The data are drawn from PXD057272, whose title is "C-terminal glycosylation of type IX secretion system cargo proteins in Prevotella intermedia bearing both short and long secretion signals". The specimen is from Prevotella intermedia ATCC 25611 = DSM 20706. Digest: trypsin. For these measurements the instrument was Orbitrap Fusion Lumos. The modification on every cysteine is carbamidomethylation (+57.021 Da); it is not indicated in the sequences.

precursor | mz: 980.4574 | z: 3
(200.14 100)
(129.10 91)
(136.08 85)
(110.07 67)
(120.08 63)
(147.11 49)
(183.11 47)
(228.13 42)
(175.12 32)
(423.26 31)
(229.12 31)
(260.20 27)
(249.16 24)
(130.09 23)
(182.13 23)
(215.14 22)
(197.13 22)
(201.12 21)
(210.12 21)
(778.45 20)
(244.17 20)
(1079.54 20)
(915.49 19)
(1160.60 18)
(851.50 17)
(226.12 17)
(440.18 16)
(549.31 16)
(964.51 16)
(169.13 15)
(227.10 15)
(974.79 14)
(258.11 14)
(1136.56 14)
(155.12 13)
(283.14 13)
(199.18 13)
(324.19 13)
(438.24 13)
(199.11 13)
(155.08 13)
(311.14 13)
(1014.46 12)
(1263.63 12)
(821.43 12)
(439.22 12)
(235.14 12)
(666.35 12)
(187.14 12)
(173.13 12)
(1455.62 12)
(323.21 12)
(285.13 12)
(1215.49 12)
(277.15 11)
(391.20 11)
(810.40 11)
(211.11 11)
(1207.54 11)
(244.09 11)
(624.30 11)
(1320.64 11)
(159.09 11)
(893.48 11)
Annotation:
a2	200.14
y1-H2O	129.10
immonium Y	136.08
immonium H	110.07
immonium F	120.08
y1	147.11
b2	228.13
y3	423.26
internal-LD	229.12
y2	260.20
internal-IY-CO	249.16
y1-NH3	130.09
internal-LD-CO	201.12
b2-H2O	210.12
y6	778.45
y9	1079.54
y8	964.51
b3-NH3	324.19
b4-H2O	438.24
b9-H2O	1014.46
y11-CH4SO	1263.63
b4-NH3	439.22
b3-H2O	323.21
internal-FH	285.13
internal-IY	277.15
internal-NIY	391.20
b2-NH3	211.11
internal-DQ	244.09
b6-H2O	624.30
y12-CH4SO	1320.64
immonium W	159.09
y7	893.48
Possible sequences: {"QVLDADGWFHTGDLGTM(+15.99)DADQNIYIK": "fairly high"}
PTMs: oxidation on M17; Molecular formula: C129H191N33O44S; Calculated monoisotopic mass: 2938.3443 Da; Precursor error: +2.1 ppm; Cleavages seen: 8 of 25